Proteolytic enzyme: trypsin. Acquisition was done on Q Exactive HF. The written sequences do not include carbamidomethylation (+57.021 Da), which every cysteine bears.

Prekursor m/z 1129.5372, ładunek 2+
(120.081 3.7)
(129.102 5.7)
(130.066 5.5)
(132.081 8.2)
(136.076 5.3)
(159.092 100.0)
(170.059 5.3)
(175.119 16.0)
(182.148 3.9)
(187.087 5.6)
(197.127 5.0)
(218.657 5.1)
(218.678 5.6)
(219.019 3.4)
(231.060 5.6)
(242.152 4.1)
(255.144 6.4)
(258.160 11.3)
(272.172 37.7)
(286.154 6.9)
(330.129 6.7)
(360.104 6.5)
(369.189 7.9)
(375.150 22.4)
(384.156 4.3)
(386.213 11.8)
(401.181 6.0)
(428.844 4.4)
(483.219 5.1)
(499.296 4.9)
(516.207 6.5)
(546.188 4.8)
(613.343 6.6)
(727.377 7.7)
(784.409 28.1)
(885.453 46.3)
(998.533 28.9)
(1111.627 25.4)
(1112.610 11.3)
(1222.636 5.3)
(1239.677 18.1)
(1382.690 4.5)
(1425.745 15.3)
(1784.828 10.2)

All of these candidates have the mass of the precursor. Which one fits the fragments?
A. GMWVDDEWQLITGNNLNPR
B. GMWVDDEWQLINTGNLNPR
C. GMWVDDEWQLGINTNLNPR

A (GMWVDDEWQLITGNNLNPR). Count the b and y ions that match: 14 for A, 12 for B and 11 for C.

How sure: secure
Fragment ions: 159.092 -> W immonium, 175.119 -> y1, 231.060 -> internal DD, 242.152 -> internal QL, 255.144 -> y2-NH3, 258.160 -> internal WV-CO, 272.172 -> y2, 286.154 -> internal WV, 330.129 -> internal VDD, 360.104 -> internal DDE, 369.189 -> y3-NH3, 375.150 -> b3, 386.213 -> y3, 401.181 -> internal WVD, 499.296 -> y4, 516.207 -> internal WVDD, 613.343 -> y5, 727.377 -> y6, 784.409 -> y7, 885.453 -> y8, 998.533 -> y9, 1111.627 -> y10, 1222.636 -> y11-NH3, 1239.677 -> y11, 1425.745 -> y12, 1784.828 -> y15